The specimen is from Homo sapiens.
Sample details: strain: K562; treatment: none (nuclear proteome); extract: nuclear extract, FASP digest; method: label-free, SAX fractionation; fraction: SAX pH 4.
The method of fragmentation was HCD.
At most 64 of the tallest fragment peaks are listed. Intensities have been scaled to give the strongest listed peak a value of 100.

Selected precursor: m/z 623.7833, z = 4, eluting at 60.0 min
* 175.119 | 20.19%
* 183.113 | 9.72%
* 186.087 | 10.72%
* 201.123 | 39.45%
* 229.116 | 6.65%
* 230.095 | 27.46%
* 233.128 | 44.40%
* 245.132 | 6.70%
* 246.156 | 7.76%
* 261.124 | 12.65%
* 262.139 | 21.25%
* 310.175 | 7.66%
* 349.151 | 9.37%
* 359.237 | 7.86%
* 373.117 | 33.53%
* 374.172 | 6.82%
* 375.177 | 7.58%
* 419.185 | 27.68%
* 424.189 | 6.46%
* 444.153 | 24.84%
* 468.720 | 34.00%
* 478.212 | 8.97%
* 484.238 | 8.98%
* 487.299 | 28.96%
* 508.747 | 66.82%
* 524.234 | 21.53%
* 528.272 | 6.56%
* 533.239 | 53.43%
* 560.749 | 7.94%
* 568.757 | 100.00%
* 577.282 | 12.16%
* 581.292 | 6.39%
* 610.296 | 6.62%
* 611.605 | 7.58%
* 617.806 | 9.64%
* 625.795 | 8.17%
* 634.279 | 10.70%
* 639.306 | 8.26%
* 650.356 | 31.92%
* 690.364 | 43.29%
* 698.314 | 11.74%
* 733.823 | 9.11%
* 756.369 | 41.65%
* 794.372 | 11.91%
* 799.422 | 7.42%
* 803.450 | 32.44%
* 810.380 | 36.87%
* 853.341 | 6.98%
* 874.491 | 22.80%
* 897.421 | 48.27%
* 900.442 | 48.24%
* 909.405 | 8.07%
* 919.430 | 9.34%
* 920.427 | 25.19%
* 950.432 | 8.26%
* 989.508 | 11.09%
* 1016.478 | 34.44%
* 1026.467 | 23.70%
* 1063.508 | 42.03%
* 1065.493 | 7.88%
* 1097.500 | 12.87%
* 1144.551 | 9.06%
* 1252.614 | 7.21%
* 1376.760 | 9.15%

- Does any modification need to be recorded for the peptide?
  The answer is yes: carbamidomethylation on C16.

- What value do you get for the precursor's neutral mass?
  Take the m/z, subtract 1.00728, multiply what remains by 4, and you get 2491.104 Da.

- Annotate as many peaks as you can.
  y(1) = 175.119 | y(2) = 246.156 | y(3) = 359.237 | y(4) = 487.299 | y(5) = 650.356 | y(6) = 810.380 | y(7) = 897.421 | y(8) = 1026.467 | y(9) = 1097.500 | b(7)++ = 419.185 | b(8)++ = 468.720 | b(9)++ = 533.239 | b(10)++ = 568.757 | b(11)++ = 634.279 | b(12)++ = 698.314 | b(13)++ = 733.823 | b(9)-H2O++ = 524.234

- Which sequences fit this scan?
  1) HAFHNTEVEAMQAESC(+57.02)YQLAR	0.99

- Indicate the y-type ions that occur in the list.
  y1, y2, y3, y4, y5, y6, y7, y8 and y9.

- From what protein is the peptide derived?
  RNA polymerase-associated protein CTR9 homolog (CTR9, Q6PD62), residues 294 to 314.

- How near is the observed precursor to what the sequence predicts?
  Error in ppm: +1.3 (calculated m/z 623.7825).

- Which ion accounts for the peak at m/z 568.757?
  The peak at m/z 568.757 is the ion b(10)++, which here means the first 10 residues (HAFHNTEVEA), charge 2+.